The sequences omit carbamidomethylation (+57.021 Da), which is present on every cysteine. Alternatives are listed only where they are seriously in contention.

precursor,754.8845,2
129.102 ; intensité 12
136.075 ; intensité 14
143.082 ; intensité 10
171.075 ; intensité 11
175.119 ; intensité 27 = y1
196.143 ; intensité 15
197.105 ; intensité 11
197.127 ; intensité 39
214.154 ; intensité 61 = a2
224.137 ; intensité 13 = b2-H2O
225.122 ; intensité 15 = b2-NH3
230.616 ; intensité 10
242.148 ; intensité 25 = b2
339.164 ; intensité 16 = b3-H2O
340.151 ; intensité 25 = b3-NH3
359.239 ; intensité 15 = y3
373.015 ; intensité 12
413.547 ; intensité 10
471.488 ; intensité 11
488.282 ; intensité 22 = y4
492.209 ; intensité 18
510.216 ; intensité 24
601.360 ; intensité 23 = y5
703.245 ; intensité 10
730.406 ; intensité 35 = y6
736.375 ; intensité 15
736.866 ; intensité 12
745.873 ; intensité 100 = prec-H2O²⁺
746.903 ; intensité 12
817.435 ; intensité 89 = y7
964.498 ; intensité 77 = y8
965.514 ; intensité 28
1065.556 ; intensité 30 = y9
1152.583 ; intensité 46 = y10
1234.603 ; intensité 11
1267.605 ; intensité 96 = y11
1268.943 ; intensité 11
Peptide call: QLDSTFSEIEAIR
Reliability: confident
Modified residues: none; Formula: C65H105N17O24; Monoisotopic mass: 1507.7518 Da; Matched intensity: 71%; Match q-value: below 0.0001; Taxon: Caenorhabditis elegans; Neutral mass: 1507.754 Da; Order taken from the database: Q1-L2, A11-I12

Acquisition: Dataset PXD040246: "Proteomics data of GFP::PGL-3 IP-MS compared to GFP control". The sample was taken from Caenorhabditis elegans. Recorded for this sample: material: embryos; treatment: heat stress (26 °C); extract: GFP-Trap immunoprecipitation. Peptides were produced with trypsin as the protease. Fragmentation by HCD; spectra measured on Orbitrap Exploris 480.